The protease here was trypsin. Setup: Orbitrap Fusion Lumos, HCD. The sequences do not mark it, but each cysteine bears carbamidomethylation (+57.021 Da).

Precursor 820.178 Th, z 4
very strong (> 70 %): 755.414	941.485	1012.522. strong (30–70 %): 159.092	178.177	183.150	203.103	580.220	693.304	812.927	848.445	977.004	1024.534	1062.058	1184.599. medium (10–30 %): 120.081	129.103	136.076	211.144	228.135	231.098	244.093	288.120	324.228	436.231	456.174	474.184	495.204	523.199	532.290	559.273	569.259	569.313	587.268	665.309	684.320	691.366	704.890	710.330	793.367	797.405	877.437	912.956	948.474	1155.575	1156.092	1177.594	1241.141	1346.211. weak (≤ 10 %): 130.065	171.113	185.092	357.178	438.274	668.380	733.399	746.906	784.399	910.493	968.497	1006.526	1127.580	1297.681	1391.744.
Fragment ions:
704.89: y12^2
755.41: y13^2
812.93: y14^2
848.45: y15^2
941.49: y16^2
977.00: y17^2
1012.52: y18^2
1062.06: y19^2
1127.58: y20^2
1156.09: y21^2
1184.60: y22^2
1241.14: y23^2
1297.68: y24^2
1346.21: y25^2
231.10: b2
288.12: b3
474.18: b5
587.27: b6
684.32: b7
797.41: b8
910.49: b9
1024.53: b11
1155.58: b12
129.10: y1-H2O
1391.74: y12-NH3
746.91: y13-NH3^2
968.50: y17-NH3^2
456.17: b5-H2O
569.26: b6-H2O
1006.53: b11-H2O
203.10: a2
559.27: a6
171.11: internal-IG
183.15: internal-IP-CO
185.09: internal-PS
211.14: internal-IP
228.14: internal-IGG
244.09: internal-GAD
324.23: internal-IPI
357.18: internal-GADI
438.27: internal-PIIGG
569.31: internal-PIIGGM
120.08: imm F
136.08: imm Y
159.09: imm W
Ranked matches: {"TEGADIPIIGGMVAAWADTPSARYSPSRLFK": 0.99}
Modified residues: none; Elemental formula: C147H229N39O44S; Backbone bonds with an ion: 17 of 30; Precursor neutral mass: 3276.683 Da